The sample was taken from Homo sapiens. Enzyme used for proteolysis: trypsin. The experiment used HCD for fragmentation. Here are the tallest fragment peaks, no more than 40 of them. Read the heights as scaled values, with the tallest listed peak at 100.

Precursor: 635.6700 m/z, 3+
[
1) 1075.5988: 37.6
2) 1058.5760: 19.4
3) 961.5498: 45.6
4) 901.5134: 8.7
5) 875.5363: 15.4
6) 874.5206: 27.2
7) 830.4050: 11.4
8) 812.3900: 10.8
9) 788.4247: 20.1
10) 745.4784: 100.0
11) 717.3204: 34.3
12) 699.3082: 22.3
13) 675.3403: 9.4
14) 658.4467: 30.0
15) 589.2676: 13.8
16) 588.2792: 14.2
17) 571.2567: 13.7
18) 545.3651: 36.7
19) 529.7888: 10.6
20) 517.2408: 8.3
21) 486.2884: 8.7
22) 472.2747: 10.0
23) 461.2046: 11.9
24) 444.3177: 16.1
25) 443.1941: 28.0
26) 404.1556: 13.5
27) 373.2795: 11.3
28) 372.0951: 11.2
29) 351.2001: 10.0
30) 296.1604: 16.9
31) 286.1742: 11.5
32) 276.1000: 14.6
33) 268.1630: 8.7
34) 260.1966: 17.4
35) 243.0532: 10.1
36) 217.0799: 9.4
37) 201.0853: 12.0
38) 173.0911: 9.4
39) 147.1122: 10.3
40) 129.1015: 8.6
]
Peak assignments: y1 +K (147.1122), y2 +L (260.1966), y3 +L (373.2795), y4 +A (444.3177), y5 +T (545.3651), y6 +L (658.4467), y7 +S (745.4784), y8 +E (874.5206), y9 +S (961.5498), y10 +N (1075.5988), b2 +EA (201.0853), b4 +LM(ox) (461.2046), b5 +Q (589.2676), b6 +Q (717.3204), b7 +L (830.4050), y1-H2O (129.1015), y9-H2O++ (472.2747), y10-NH3 (1058.5760), y10-NH3++ (529.7888), b3-H2O (296.1604), b4-H2O (443.1941), b5-H2O (571.2567), b6-H2O (699.3082), b7-H2O (812.3900), a2 (173.0911), a3 (286.1742), internal-SE (217.0799), internal-M(ox)Q (276.1000), internal-M(ox)QQ (404.1556), internal-LM(ox)QQ (517.2408)
What it could be:
1. EALM(ox)QQLNSESLTALLK (secure)
Chemical formula: C81H141N21O29S
Calculated monoisotopic mass: 1903.9925 Da
Organism: Homo sapiens
Order taken from the database: E1-A2, L3-M4